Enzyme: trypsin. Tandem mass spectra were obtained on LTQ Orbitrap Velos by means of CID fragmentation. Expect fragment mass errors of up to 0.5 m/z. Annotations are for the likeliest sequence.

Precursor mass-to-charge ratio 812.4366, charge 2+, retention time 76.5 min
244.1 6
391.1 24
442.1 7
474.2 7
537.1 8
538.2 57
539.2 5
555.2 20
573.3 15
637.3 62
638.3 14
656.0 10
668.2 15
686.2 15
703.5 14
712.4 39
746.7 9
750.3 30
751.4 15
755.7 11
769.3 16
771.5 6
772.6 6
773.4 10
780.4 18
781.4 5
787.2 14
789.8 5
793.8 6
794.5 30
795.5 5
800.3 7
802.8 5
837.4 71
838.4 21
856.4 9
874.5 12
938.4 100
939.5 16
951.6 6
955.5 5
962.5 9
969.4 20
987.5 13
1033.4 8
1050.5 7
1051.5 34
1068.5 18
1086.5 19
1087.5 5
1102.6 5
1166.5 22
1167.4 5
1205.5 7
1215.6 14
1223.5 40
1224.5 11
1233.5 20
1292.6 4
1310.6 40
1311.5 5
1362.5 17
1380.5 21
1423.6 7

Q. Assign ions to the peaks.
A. y2 at 244.1; y3 at 391.1; y4 at 538.2; y4+i at 539.2; b6-H2O at 555.2; b6 at 573.3; y5 at 637.3; y5+i at 638.3; y12^2 at 656.0; b7-H2O at 668.2; b7 at 686.2; y13-H2O^2 at 703.5; y13^2 at 712.4; y6 at 750.3; y6+i at 751.4; b8-H2O at 769.3; b8 at 787.2; y7 at 837.4; y7+i at 838.4; b9-H2O at 856.4; y8 at 938.4; y8+i at 939.5; b10-H2O at 969.4; b10 at 987.5; y9-H2O at 1033.4; y9 at 1051.5; b11-H2O at 1068.5; b11 at 1086.5; b11+i at 1087.5; y10 at 1166.5; y10+i at 1167.4; y11-H2O at 1205.5; b12-H2O at 1215.6; y11 at 1223.5; y11+i at 1224.5; b12 at 1233.5; y12-H2O at 1292.6; y12 at 1310.6; y12+i at 1311.5; b13-H2O at 1362.5; b13 at 1380.5; y13 at 1423.6

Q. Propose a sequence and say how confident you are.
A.
* ISLSGDLTSLVFM[Oxidation]PK (confidence 0.99)

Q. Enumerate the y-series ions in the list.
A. y2, y3, y4, y5, y6, y7, y8, y9, y10, y11, y12 and y13.

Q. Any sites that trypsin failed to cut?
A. No missed cleavages.

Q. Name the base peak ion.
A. Ion y8 is the peak at m/z 938.4: the last 8 residues (TSLVFMPK), charge 1+.